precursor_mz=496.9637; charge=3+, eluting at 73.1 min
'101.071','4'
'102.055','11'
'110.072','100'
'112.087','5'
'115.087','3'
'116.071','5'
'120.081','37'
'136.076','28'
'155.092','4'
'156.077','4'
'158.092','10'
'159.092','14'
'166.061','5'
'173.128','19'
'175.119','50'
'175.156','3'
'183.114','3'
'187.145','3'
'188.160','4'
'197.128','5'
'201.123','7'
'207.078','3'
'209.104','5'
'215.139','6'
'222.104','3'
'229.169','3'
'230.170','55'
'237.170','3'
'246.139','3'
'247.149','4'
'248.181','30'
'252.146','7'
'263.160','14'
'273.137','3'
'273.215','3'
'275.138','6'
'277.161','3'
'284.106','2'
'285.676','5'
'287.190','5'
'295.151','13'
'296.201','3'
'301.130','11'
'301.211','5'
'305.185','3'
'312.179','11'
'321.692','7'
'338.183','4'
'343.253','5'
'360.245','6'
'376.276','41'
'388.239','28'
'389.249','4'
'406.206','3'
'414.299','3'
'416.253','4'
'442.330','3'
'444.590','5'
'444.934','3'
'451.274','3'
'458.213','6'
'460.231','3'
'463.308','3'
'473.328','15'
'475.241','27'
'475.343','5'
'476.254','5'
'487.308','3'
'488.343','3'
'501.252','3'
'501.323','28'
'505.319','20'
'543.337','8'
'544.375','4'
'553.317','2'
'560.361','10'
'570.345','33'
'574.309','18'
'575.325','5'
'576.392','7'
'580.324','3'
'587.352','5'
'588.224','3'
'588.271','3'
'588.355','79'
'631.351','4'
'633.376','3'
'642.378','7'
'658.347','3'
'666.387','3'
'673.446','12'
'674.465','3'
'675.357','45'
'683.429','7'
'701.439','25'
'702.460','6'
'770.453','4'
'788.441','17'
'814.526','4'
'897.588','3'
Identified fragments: 110.072 immonium H | 112.087 immonium R-NH3 | 136.076 immonium Y | 158.092 y1-NH3 | 173.128 internal IS-CO | 175.119 y1 | 183.114 internal IS-H2O | 187.145 internal TI-CO | 197.128 internal TI-H2O | 201.123 internal IS | 215.139 internal TI | 230.170 whole tag | 273.137 internal YH-CO | 287.190 b1 | 295.151 y2-NH3 | 301.130 internal YH | 312.179 y2 | 338.183 y5++ | 360.245 a2 | 388.239 b2 | 458.213 y3-NH3 | 473.328 a3 | 475.241 y3 | 501.323 b3 | 560.361 a4 | 570.345 b4-H2O | 574.309 y4 | 588.355 b4 | 673.446 a5 | 675.357 y5 | 683.429 b5-H2O | 701.439 b5 | 788.441 y6 | 814.526 b6
Hits:
* [TMT6plex]-GTISILTVYHR (firm, 99%)
Calculated mass: 1487.8663 Da
Precursor error: +2.0 ppm
Backbone bonds with an ion: 10 of 10
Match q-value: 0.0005
Observed mass: 1487.869 Da

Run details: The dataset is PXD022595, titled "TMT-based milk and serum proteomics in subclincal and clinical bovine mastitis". The sample analysed here came from Bos taurus. Experimental condition: material: serum. The digest was prepared with trypsin. Instrument used: Q Exactive.